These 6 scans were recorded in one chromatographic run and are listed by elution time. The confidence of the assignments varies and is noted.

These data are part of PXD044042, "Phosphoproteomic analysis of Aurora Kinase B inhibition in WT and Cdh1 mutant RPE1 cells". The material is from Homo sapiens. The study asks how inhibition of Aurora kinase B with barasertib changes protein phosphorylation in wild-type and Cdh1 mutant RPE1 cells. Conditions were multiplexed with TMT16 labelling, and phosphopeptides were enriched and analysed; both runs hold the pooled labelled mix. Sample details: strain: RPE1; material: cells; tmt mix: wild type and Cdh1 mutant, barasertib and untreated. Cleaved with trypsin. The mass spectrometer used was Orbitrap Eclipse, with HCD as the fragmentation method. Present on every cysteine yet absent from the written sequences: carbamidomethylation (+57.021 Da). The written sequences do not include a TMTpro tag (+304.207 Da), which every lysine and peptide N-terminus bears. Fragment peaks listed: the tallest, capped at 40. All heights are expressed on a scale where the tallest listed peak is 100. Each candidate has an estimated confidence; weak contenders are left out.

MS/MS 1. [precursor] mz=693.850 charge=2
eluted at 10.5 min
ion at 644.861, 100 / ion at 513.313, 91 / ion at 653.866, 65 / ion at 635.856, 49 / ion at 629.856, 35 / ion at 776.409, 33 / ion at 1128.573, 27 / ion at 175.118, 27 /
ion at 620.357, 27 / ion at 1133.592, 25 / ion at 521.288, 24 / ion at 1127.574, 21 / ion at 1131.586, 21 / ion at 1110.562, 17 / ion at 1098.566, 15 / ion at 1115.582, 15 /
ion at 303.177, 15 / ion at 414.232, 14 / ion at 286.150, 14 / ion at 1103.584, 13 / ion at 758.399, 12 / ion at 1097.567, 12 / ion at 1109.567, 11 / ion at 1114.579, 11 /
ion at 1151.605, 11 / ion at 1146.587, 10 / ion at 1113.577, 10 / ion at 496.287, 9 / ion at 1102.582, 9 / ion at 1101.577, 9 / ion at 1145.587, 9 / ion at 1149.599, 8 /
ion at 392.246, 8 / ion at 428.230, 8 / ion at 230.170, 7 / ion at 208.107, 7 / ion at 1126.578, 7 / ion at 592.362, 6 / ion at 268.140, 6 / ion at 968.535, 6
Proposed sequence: SEVSS[+79.9663]PIQR
Posterior probability: 0.90
Runners-up: SEVS[+79.9663]SPIQR (0.10)
Same sequence; the site is what is uncertain.
Explained intensity: 43%
Bonds covered: 6 of 8
Protein: Pleckstrin homology domain-containing family A member 5 (PLEKHA5, Q9HAU0)
Location: 564-572
Interpreted peaks (best match):
ion at 644.861, 100 parent-H3PO4++ / ion at 513.313, 91 y(4)+ / ion at 653.866, 65 unknown / ion at 635.856, 49 unknown / ion at 629.856, 35 unknown / ion at 776.409, 33 b(5)-H3PO4+ / ion at 1128.573, 27 unknown / ion at 175.118, 27 y(1)+ /
ion at 620.357, 27 b(3)+ / ion at 1133.592, 25 unknown / ion at 521.288, 24 b(2)+ / ion at 1127.574, 21 unknown / ion at 1131.586, 21 unknown / ion at 1110.562, 17 unknown / ion at 1098.566, 15 unknown / ion at 1115.582, 15 unknown /
ion at 303.177, 15 y(2)+ / ion at 414.232, 14 unknown / ion at 286.150, 14 y(2)-NH3+ / ion at 1103.584, 13 unknown / ion at 758.399, 12 unknown / ion at 1097.567, 12 unknown / ion at 1109.567, 11 unknown / ion at 1114.579, 11 unknown /
ion at 1151.605, 11 unknown / ion at 1146.587, 10 unknown / ion at 1113.577, 10 unknown / ion at 496.287, 9 y(4)-NH3+ / ion at 1102.582, 9 unknown / ion at 1101.577, 9 unknown / ion at 1145.587, 9 unknown / ion at 1149.599, 8 unknown /
ion at 392.246, 8 b(1)+ / ion at 428.230, 8 unknown / ion at 230.170, 7 unknown / ion at 208.107, 7 unknown / ion at 1126.578, 7 unknown / ion at 592.362, 6 a(3)+ / ion at 268.140, 6 unknown / ion at 968.535, 6 unknown

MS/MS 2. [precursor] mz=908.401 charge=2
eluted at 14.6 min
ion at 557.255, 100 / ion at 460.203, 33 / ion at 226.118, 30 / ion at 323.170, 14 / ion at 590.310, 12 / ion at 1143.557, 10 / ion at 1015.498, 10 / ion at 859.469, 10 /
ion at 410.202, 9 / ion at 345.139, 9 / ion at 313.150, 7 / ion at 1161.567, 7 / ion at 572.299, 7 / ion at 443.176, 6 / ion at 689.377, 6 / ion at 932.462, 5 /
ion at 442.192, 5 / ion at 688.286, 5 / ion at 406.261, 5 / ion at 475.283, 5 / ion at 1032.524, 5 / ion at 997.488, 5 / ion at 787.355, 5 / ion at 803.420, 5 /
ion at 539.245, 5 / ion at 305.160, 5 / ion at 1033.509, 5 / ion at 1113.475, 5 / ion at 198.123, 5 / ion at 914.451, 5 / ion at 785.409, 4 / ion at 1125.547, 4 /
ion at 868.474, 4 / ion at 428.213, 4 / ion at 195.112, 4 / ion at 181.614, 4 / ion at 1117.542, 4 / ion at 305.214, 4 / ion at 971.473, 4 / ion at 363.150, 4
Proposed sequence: TS[+79.9663]DVNETQPPQSE
Posterior probability: 0.98
Runners-up: none in contention
Explained intensity: 78%
Bonds covered: 6 of 12
Protein: Myosin-10 (MYH10, P35580)
Location: 1964-1976
Interpreted peaks:
ion at 557.255, 100 y(5)+ / ion at 460.203, 33 y(4)+ / ion at 226.118, 30 internal QP / ion at 323.170, 14 internal QPP / ion at 590.310, 12 b(3)-H3PO4+ / ion at 1143.557, 10 unknown / ion at 1015.498, 10 unknown / ion at 859.469, 10 unknown /
ion at 410.202, 9 internal PPQS / ion at 345.139, 9 y(3)-H2O+ / ion at 313.150, 7 internal PQS / ion at 1161.567, 7 b(8)-H3PO4+ / ion at 572.299, 7 unknown / ion at 443.176, 6 y(4)-NH3+ / ion at 689.377, 6 b(4)-H3PO4+ / ion at 932.462, 5 b(6)-H3PO4+ /
ion at 442.192, 5 y(4)-H2O+ / ion at 688.286, 5 b(3)+ / ion at 406.261, 5 b(1)+ / ion at 475.283, 5 b(2)-H3PO4+ / ion at 1032.524, 5 unknown / ion at 997.488, 5 unknown / ion at 787.355, 5 b(4)+ / ion at 803.420, 5 b(5)-H3PO4+ /
ion at 539.245, 5 y(5)-H2O+ / ion at 305.160, 5 unknown / ion at 1033.509, 5 b(7)-H3PO4+ / ion at 1113.475, 5 b(7)-H2O+ / ion at 198.123, 5 internal QP-CO / ion at 914.451, 5 unknown / ion at 785.409, 4 unknown / ion at 1125.547, 4 unknown /
ion at 868.474, 4 unknown / ion at 428.213, 4 unknown / ion at 195.112, 4 internal PP / ion at 181.614, 4 unknown / ion at 1117.542, 4 unknown / ion at 305.214, 4 whole tag / ion at 971.473, 4 unknown / ion at 363.150, 4 y(3)+

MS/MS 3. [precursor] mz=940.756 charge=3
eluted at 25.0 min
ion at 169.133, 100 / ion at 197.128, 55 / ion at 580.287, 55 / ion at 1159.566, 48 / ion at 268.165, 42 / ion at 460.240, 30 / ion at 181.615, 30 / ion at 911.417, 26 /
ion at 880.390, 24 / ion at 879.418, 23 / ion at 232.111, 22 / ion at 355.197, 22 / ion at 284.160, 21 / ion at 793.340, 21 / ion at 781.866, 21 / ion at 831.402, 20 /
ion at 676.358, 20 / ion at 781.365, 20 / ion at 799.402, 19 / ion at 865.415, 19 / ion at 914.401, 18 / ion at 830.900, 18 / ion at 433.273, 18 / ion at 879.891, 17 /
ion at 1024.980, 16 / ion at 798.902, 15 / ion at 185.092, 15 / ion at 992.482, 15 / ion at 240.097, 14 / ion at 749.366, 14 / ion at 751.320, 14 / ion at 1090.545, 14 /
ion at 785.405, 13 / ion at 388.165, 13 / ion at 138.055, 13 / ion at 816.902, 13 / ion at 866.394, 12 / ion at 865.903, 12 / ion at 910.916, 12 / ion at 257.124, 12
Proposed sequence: QGADREES[+79.9663]PM[+15.9949]TGVCVQQSPVASS
Posterior probability: 0.90
Runners-up: none in contention
Explained intensity: 49%
Bonds covered: 6 of 22
Protein: Dual specificity tyrosine-phosphorylation-regulated kinase 1A (DYRK1A, Q13627)
Location: 741-763
Interpreted peaks:
ion at 169.133, 100 unknown / ion at 197.128, 55 unknown / ion at 580.287, 55 b(8)-H3PO4++ / ion at 1159.566, 48 b(8)-H3PO4+ / ion at 268.165, 42 internal PVA / ion at 460.240, 30 y(5)+ / ion at 181.615, 30 unknown / ion at 911.417, 26 b(14)-H3PO4++ isotope /
ion at 880.390, 24 b(13)++ isotope / ion at 879.418, 23 unknown / ion at 232.111, 22 unknown / ion at 355.197, 22 internal SPVA / ion at 284.160, 21 internal SPV / ion at 793.340, 21 unknown / ion at 781.866, 21 b(12)-H3PO4++ isotope / ion at 831.402, 20 b(13)-H3PO4++ isotope /
ion at 676.358, 20 b(4)+ / ion at 781.365, 20 b(12)-H3PO4++ / ion at 799.402, 19 unknown / ion at 865.415, 19 unknown / ion at 914.401, 18 unknown / ion at 830.900, 18 b(13)-H3PO4++ / ion at 433.273, 18 b(1)+ / ion at 879.891, 17 b(13)++ /
ion at 1024.980, 16 unknown / ion at 798.902, 15 unknown / ion at 185.092, 15 unknown / ion at 992.482, 15 unknown / ion at 240.097, 14 unknown / ion at 749.366, 14 unknown / ion at 751.320, 14 b(10)++ / ion at 1090.545, 14 b(7)+ /
ion at 785.405, 13 unknown / ion at 388.165, 13 internal CVQ / ion at 138.055, 13 unknown / ion at 816.902, 13 unknown / ion at 866.394, 12 unknown / ion at 865.903, 12 unknown / ion at 910.916, 12 b(14)-H3PO4++ / ion at 257.124, 12 unknown

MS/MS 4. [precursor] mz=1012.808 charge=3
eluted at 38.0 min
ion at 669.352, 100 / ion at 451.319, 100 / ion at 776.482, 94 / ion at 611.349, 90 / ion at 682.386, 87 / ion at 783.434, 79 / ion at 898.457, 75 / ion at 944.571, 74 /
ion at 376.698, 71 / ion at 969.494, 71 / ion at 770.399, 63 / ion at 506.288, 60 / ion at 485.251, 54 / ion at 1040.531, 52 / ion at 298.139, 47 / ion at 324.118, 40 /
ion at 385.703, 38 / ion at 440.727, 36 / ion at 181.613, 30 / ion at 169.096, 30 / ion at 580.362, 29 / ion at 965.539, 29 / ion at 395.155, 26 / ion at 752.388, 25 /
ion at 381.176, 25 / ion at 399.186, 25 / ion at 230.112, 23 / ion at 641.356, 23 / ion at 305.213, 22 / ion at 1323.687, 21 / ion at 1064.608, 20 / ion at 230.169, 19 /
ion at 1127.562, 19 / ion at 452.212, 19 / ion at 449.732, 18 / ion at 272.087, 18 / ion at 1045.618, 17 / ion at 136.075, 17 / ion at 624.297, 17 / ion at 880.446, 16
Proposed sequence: GGSYTQAASSDSAQGSDVS[+79.9663]LTACK
Posterior probability: 0.98
Runners-up: none in contention
Explained intensity: 58%
Bonds covered: 11 of 23
Protein: HLA class I histocompatibility antigen, A alpha chain (HLA-A, P04439)
Location: 341-364
Interpreted peaks:
ion at 669.352, 100 b(4)+ / ion at 451.319, 100 y(1)+ / ion at 776.482, 94 unknown / ion at 611.349, 90 y(2)+ / ion at 682.386, 87 y(3)+ / ion at 783.434, 79 y(4)+ / ion at 898.457, 75 b(6)+ / ion at 944.571, 74 unknown /
ion at 376.698, 71 unknown / ion at 969.494, 71 b(7)+ / ion at 770.399, 63 b(5)+ / ion at 506.288, 60 b(3)+ / ion at 485.251, 54 unknown / ion at 1040.531, 52 b(8)+ / ion at 298.139, 47 unknown / ion at 324.118, 40 unknown /
ion at 385.703, 38 unknown / ion at 440.727, 36 unknown / ion at 181.613, 30 unknown / ion at 169.096, 30 unknown / ion at 580.362, 29 unknown / ion at 965.539, 29 y(6)-H3PO4+ / ion at 395.155, 26 unknown / ion at 752.388, 25 b(5)-H2O+ /
ion at 381.176, 25 unknown / ion at 399.186, 25 unknown / ion at 230.112, 23 internal TQ / ion at 641.356, 23 a(4)+ / ion at 305.213, 22 whole tag / ion at 1323.687, 21 y(10)-H3PO4+ / ion at 1064.608, 20 y(7)-H3PO4+ / ion at 230.169, 19 unknown /
ion at 1127.562, 19 b(9)+ / ion at 452.212, 19 unknown / ion at 449.732, 18 unknown / ion at 272.087, 18 unknown / ion at 1045.618, 17 unknown / ion at 136.075, 17 imm(Y) / ion at 624.297, 17 unknown / ion at 880.446, 16 b(6)-H2O+

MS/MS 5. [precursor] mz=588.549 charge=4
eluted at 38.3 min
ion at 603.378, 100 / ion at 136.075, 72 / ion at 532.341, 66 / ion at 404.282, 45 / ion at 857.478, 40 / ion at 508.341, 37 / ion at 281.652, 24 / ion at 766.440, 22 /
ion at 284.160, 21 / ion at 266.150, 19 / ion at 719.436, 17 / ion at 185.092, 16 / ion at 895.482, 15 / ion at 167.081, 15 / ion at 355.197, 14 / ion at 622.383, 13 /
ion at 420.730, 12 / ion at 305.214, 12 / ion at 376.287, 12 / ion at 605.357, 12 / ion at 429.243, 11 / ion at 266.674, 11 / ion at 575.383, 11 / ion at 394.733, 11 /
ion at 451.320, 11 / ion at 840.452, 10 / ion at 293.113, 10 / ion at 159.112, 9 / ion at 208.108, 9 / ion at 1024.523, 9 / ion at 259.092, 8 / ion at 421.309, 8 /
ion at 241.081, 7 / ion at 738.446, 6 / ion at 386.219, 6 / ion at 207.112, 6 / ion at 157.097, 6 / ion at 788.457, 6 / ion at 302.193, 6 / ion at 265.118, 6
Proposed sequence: VQAYEEPSVASS[+79.9663]PNGK
Posterior probability: 0.95
Runners-up: none in contention
Explained intensity: 80%
Bonds covered: 10 of 15
Protein: Ribonucleases P/MRP protein subunit POP1 (POP1, Q99575)
Location: 719-734
Interpreted peaks:
ion at 603.378, 100 b(3)+ / ion at 136.075, 72 imm(Y) / ion at 532.341, 66 b(2)+ / ion at 404.282, 45 b(1)+ / ion at 857.478, 40 unknown / ion at 508.341, 37 y(2)+ / ion at 281.652, 24 unknown / ion at 766.440, 22 b(4)+ /
ion at 284.160, 21 internal PSV / ion at 266.150, 19 internal PSV-H2O / ion at 719.436, 17 y(4)+ / ion at 185.092, 16 internal PS / ion at 895.482, 15 b(5)+ / ion at 167.081, 15 internal PS-H2O / ion at 355.197, 14 internal PSVA / ion at 622.383, 13 y(3)+ /
ion at 420.730, 12 unknown / ion at 305.214, 12 whole tag / ion at 376.287, 12 a(1)+ / ion at 605.357, 12 y(3)-NH3+ / ion at 429.243, 11 unknown / ion at 266.674, 11 unknown / ion at 575.383, 11 a(3)+ / ion at 394.733, 11 y(5)-H3PO4++ /
ion at 451.320, 11 y(1)+ / ion at 840.452, 10 unknown / ion at 293.113, 10 internal YE / ion at 159.112, 9 unknown / ion at 208.108, 9 unknown / ion at 1024.523, 9 b(6)+ / ion at 259.092, 8 internal EE / ion at 421.309, 8 unknown /
ion at 241.081, 7 internal EE-H2O / ion at 738.446, 6 a(4)+ / ion at 386.219, 6 unknown / ion at 207.112, 6 unknown / ion at 157.097, 6 internal PS-CO / ion at 788.457, 6 y(5)-H3PO4+ / ion at 302.193, 6 unknown / ion at 265.118, 6 internal YE-CO

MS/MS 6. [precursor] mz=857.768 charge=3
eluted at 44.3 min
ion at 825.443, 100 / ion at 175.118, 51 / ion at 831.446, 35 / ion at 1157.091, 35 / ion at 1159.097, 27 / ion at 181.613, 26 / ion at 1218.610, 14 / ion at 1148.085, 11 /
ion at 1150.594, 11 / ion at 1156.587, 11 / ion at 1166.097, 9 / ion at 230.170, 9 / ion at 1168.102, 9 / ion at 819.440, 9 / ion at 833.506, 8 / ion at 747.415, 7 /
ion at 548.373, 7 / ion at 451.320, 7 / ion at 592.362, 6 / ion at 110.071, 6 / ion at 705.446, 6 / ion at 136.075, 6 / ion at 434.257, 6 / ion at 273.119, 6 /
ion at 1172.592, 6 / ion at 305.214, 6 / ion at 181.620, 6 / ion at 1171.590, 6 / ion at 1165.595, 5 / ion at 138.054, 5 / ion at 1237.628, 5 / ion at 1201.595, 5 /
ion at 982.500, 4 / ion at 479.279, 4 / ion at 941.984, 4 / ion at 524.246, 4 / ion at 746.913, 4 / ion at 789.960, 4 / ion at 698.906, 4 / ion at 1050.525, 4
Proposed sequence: SSILQHERPAS[+79.9663]LYQSSIDR
Posterior probability: 0.45
Runners-up: SSILQHERPASLYQS[+79.9663]SIDR (0.25); SSILQHERPASLYQSS[+79.9663]IDR (0.15)
Same sequence; the site is what is uncertain.
Protein: Sorbin and SH3 domain-containing protein 2 (SORBS2, O94875)
Location: 220-238
Interpreted peaks (best match):
ion at 825.443, 100 unknown / ion at 175.118, 51 y(1)+ / ion at 831.446, 35 unknown / ion at 1157.091, 35 unknown / ion at 1159.097, 27 unknown / ion at 181.613, 26 unknown / ion at 1218.610, 14 y(11)-H3PO4+ / ion at 1148.085, 11 unknown /
ion at 1150.594, 11 unknown / ion at 1156.587, 11 unknown / ion at 1166.097, 9 unknown / ion at 230.170, 9 unknown / ion at 1168.102, 9 unknown / ion at 819.440, 9 unknown / ion at 833.506, 8 b(5)+ / ion at 747.415, 7 unknown /
ion at 548.373, 7 unknown / ion at 451.320, 7 unknown / ion at 592.362, 6 b(3)+ / ion at 110.071, 6 imm(H) / ion at 705.446, 6 b(4)+ / ion at 136.075, 6 imm(Y) / ion at 434.257, 6 unknown / ion at 273.119, 6 y(2)-NH3+ /
ion at 1172.592, 6 unknown / ion at 305.214, 6 whole tag / ion at 181.620, 6 unknown / ion at 1171.590, 6 unknown / ion at 1165.595, 5 unknown / ion at 138.054, 5 unknown / ion at 1237.628, 5 unknown / ion at 1201.595, 5 unknown /
ion at 982.500, 4 unknown / ion at 479.279, 4 b(2)+ / ion at 941.984, 4 unknown / ion at 524.246, 4 unknown / ion at 746.913, 4 b(11)-H3PO4++ / ion at 789.960, 4 unknown / ion at 698.906, 4 unknown / ion at 1050.525, 4 y(9)-H3PO4+